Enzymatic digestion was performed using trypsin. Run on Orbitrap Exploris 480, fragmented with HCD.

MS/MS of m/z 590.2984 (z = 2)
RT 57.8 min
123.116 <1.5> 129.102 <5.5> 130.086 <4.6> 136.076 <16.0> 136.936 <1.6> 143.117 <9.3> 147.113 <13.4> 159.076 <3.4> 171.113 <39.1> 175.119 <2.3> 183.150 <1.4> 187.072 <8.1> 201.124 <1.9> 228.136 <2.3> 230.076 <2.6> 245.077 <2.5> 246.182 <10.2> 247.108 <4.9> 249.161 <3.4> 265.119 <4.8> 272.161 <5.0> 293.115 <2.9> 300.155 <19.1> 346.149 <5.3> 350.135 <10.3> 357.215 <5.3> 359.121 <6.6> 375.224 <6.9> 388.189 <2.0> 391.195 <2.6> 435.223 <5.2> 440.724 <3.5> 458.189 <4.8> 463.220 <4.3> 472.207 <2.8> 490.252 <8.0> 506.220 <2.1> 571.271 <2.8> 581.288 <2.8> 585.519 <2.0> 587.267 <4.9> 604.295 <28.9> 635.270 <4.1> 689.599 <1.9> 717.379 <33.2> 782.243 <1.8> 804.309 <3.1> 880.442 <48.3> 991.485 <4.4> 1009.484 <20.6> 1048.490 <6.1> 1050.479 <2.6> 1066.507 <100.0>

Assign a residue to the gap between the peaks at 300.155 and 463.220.
The spacing of 163.065 matches tyrosine (Y), whose residue mass is 163.063.

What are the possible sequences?
IGEYLNDEVK [almost certain, 99%]

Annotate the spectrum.
1066.507 y9 | 880.442 y7 | 171.113 b2 | 717.379 y6 | 604.295 y5 | 1009.484 y8 | 300.155 b3 | 136.076 Y immonium | 147.113 y1 | 350.135 int GEY | 246.182 y2 | 143.117 a2 | 187.072 int GE | 490.252 y4 | 375.224 y3 | 359.121 int NDE | 1048.490 y9-18 | 129.102 y1-18 | 357.215 y3-18 | 435.223 a4 | 272.161 a3 | 587.267 y5-17 | 265.119 int EY-28 | 458.189 int NDEV | 130.086 y1-17 | 463.220 b4 | 440.724 y7^2+ | 159.076 int GE-28 | 293.115 int EY | 472.207 int LNDE | 581.288 p-18^2+ | 230.076 int ND | 391.195 int YLN | 245.077 int DE | 228.136 int LN

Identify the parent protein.
Uncharacterized protein (RvY_07952-1, A0A1D1V478, Ramazzottius varieornatus), residues 128 to 137.

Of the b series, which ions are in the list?
b2, b3 and b4.

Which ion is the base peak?
The peak at m/z 1066.507 is y9: the last 9 residues (GEYLNDEVK), charge 1+.

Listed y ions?
y1, y2, y3, y4, y5, y6, y7, y8 and y9.